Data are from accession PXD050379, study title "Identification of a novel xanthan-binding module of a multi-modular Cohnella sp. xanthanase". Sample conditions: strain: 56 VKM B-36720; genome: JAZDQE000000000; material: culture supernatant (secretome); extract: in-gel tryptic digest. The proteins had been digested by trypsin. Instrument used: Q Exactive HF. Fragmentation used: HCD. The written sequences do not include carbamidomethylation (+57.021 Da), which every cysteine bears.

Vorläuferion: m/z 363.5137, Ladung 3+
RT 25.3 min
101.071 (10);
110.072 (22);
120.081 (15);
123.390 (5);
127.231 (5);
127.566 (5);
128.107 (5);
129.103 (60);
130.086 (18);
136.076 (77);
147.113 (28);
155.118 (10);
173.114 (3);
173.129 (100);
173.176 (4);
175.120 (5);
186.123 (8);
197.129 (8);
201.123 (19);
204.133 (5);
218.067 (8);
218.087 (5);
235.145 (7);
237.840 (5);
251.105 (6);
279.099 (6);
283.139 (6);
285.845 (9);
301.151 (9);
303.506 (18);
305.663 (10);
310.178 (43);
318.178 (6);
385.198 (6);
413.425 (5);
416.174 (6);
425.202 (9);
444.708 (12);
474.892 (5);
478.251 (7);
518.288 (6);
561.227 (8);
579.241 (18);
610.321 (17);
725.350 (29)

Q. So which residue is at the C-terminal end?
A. Residue: lysine (K).

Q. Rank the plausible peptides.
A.
1) TVYDGKDYK	confident, 99%

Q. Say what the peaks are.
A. y1 +K = 147.113, y2 +Y = 310.178, y3 +D = 425.202, y5 +GK = 610.321, y5^2+ = 305.663, y6 +D = 725.350, y7^2+ +Y = 444.708, b2 +TV = 201.123, y1-H2O = 129.103, y1-NH3 = 130.086, a2 = 173.129, int. GK = 186.123, int. YD-CO = 251.105, int. YD = 279.099, int. DGK = 301.151, immonium Y = 136.076

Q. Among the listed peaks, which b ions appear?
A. b2.

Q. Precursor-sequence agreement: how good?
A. m/z calculated: 363.5135. Resulting error: +0.6 ppm.

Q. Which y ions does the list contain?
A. y1, y2, y3, y5, y6 and y7.

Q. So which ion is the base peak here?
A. You are looking at a2 at m/z 173.129, which corresponds to the first 2 residues (TV), charge 1+, minus CO.